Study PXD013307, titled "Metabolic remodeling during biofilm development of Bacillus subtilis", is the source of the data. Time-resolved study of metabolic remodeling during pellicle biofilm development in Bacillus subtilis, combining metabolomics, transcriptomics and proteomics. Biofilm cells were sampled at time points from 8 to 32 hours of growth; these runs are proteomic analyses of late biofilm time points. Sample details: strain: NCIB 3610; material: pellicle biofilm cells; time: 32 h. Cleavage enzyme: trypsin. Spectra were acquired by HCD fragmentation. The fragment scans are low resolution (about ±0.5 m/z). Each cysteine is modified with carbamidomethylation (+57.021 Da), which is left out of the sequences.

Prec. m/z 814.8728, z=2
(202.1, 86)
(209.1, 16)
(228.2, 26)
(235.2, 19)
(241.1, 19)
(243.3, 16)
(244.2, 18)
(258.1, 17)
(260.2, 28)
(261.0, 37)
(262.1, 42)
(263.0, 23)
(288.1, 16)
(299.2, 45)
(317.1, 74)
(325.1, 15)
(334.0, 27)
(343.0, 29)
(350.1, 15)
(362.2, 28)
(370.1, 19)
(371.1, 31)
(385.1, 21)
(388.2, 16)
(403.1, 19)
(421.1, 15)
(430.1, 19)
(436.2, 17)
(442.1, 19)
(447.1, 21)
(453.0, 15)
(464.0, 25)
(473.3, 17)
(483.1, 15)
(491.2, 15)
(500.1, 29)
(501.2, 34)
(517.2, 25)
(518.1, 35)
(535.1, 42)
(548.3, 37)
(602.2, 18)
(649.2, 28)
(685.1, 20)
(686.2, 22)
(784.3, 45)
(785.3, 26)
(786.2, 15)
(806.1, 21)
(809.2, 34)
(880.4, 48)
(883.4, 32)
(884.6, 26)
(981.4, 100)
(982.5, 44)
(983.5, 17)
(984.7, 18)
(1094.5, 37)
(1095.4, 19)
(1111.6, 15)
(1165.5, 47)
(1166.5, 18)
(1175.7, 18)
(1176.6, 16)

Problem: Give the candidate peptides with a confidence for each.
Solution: NSDFAITACTWTNK [0.99]

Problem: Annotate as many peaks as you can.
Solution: 261.0 [y2], 362.2 [y3], 548.3 [y4], 649.2 [y5], 809.2 [y6], 880.4 [y7], 981.4 [y8], 491.2 [y8++], 1094.5 [y9], 1165.5 [y10], 202.1 [b2], 317.1 [b3], 464.0 [b4], 535.1 [b5], 447.1 [b4-NH3], 517.2 [b5-H2O], 518.1 [b5-NH3], 436.2 [a4], 806.1 [parent-H2O++], 982.5 [y8 M+1], 1095.4 [y9 M+1], 1166.5 [y10 M+1]